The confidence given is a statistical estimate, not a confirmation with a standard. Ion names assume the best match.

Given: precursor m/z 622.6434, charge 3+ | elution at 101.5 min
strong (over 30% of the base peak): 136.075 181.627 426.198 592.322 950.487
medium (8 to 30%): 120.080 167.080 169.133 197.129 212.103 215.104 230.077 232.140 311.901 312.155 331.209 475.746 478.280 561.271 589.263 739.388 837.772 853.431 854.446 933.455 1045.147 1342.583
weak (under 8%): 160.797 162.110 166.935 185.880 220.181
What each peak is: y2 232.140; y3 331.209; y4 478.280; y5 592.322; y6 739.388; y7 853.431; y8 950.487; y8^2+ 475.746; b2 215.104; y8-NH3 933.455; int(PV-CO) 169.133; int(PV) 197.129; int(PN) 212.103; int(DN) 230.077; int(PVD) 312.155; int(PVDN) 426.198; int(PVDNY) 589.263; imm F 120.080; imm Y 136.075
Leading candidate: VDIPVDNYPNFNFVGR - 99%
Mods: none
Theoretical neutral mass: 1864.9108 Da
Precursor mass error: -1.3 ppm
Share of listed intensity explained: 77%
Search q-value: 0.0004
Residues whose order the peaks leave open: V1-D2, I3-Y8, G15-R16

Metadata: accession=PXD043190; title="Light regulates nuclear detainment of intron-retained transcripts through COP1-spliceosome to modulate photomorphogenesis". The sample analysed here came from Arabidopsis thaliana. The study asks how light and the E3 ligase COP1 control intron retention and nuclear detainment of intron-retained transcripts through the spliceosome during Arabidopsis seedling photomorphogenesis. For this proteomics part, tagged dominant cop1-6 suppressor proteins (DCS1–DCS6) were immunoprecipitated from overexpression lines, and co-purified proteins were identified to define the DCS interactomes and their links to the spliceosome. Experimental condition: genotype: DCS3 overexpression (HA tag); treatment: immunoprecipitation bait DCS3 (HA tag). The digesting enzyme was trypsin. MS/MS on Orbitrap Fusion, fragmentation by HCD.